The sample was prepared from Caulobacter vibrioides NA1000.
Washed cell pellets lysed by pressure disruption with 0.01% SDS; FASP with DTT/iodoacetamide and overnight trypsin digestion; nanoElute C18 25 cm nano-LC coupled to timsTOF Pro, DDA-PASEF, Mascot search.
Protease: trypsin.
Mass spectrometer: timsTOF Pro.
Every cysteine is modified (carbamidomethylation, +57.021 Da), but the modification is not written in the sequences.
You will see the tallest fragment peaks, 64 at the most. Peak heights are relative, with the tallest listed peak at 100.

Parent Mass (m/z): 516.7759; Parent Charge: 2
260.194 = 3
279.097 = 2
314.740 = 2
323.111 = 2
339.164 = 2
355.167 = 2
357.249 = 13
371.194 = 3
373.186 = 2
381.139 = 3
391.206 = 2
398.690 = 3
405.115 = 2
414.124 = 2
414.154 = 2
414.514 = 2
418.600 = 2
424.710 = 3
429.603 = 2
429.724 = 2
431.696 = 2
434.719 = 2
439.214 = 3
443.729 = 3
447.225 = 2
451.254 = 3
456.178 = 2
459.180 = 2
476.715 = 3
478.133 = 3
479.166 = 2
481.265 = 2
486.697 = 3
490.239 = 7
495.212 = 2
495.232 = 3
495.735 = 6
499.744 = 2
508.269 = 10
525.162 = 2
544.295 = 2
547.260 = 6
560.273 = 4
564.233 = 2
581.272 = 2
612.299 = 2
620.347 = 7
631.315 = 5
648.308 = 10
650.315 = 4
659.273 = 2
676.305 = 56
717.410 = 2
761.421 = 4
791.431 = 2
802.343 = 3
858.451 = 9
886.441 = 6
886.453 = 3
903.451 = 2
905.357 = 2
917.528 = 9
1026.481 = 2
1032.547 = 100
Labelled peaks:
260.194	y2 +LK
357.249	y3 +P
761.421	y7
917.528	y8 +R
490.239	b4
547.260	b5 +G
676.305	b6 +E
886.441	b8 +PL
443.729	b8(2+)
659.273	b6-NH3
434.719	b8-H2O(2+)
391.206	a3
648.308	a6
858.451	a8
508.269	prec-NH3(2+)
1032.547	prec
Peptide: DRFAGEPLK [firm, 99%]
Molecular formula: C46H73N13O14 | Monoisotopic mass: 1031.5400 Da | Mass error: -2.7 ppm | Intensity explained: 65% | Species: Caulobacter vibrioides | Order not shown by the fragments: F3-A4